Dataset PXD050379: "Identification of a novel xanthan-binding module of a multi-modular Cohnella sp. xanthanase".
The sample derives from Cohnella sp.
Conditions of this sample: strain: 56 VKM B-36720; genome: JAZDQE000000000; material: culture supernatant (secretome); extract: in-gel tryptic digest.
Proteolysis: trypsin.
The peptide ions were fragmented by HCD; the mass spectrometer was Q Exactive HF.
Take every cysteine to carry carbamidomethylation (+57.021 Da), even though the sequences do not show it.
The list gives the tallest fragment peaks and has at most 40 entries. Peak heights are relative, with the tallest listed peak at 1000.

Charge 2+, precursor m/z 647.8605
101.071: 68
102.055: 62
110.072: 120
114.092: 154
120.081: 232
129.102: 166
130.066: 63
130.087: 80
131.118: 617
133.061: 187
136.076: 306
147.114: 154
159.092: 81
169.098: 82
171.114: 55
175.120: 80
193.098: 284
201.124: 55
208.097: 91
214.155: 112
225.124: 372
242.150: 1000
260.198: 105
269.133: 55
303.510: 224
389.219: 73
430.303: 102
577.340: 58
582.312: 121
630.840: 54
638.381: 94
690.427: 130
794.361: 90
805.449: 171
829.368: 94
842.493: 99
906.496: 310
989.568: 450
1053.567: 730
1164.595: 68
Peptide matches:
  LQFTDLM[+15.9949]GIIK [99%]
Molecular formula: C59H99N13O17S; Calculated mass: 1293.7003 Da; Backbone bonds with an ion: 8 of 10; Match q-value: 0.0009; Order not shown by the fragments: L1-Q2, G8-I9
Ion assignments:
101.071: imm(Q)
120.081: imm(F)
129.102: y1-18
130.087: y1-17
147.114: y1
171.114: internal GI
214.155: a2
225.124: b2-17
242.150: b2
260.198: y2
389.219: b3
430.303: y4
577.340: y5
582.312: y10-18^2+
690.427: y6
805.449: y7
906.496: y8
989.568: y9-64
1053.567: y9
1164.595: y10-17